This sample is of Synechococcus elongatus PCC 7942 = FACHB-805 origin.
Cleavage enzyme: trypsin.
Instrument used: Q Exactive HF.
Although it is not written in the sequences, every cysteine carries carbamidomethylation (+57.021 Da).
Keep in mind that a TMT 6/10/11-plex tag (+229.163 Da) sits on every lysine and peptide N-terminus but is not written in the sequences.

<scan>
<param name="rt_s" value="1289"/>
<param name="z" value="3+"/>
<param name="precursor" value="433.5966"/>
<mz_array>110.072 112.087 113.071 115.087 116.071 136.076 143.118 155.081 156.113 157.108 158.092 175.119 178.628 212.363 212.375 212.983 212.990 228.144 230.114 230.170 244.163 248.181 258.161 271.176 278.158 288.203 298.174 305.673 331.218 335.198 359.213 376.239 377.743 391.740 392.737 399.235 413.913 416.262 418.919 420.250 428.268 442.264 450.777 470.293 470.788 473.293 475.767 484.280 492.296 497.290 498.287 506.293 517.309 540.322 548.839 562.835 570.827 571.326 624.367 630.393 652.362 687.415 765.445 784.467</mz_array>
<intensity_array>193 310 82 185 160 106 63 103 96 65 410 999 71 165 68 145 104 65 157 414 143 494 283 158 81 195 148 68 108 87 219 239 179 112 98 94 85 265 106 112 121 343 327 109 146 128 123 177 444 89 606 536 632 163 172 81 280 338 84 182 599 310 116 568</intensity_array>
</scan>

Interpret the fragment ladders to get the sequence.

A neutral mass of 1297.768 Da follows from the precursor at m/z 433.5966 with charge 3+.

With water plus a proton (19.018) as the starting point, the y ladder from the C-terminus reads:
y1 175.119: +156.101 = R
y2 288.203: +113.084 = L/I
y3 416.262: +128.059 = Q
y4 517.309: +101.047 = T
y5 630.393: +113.084 = L/I
y6 687.415: +57.022 = G
y7 784.467: +97.052 = P
Delta (MH+ - last y): 514.31 = a gap consistent with E + R, or V + W, after taking off the terminal +229.16

These singly charged ions give only part of the sequence: [gap 514.31]PGLTQLR. Any L could be I.

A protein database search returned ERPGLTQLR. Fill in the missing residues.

- (tmt)-ER: calculated 514.307, observed 514.31
Its calculated mass is 1297.767 Da, and the precursor gives 1297.768.

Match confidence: very strong
Peak identities:
m/z 112.087: immonium R-NH3
m/z 155.081: int PG
m/z 157.108: y1-H2O+
m/z 158.092: y1-NH3+
m/z 175.119: y1+
m/z 230.114: int TQ
m/z 230.170: intact tag
m/z 258.161: b2++
m/z 271.176: y2-NH3+
m/z 288.203: y2+
m/z 298.174: b3-NH3++
m/z 331.218: a1+
m/z 335.198: b4++
m/z 359.213: b1+
m/z 391.740: b5++
m/z 392.737: y7++
m/z 399.235: y3-NH3+
m/z 416.262: y3+
m/z 442.264: b6++
m/z 470.788: y8++
m/z 497.290: b7-H2O++
m/z 498.287: b2-NH3+
m/z 506.293: b7++
m/z 517.309: y4+
m/z 562.835: b8++
m/z 630.393: y5+
m/z 652.362: b4-NH3+
m/z 687.415: y6+
m/z 765.445: b5-NH3+
m/z 784.467: y7+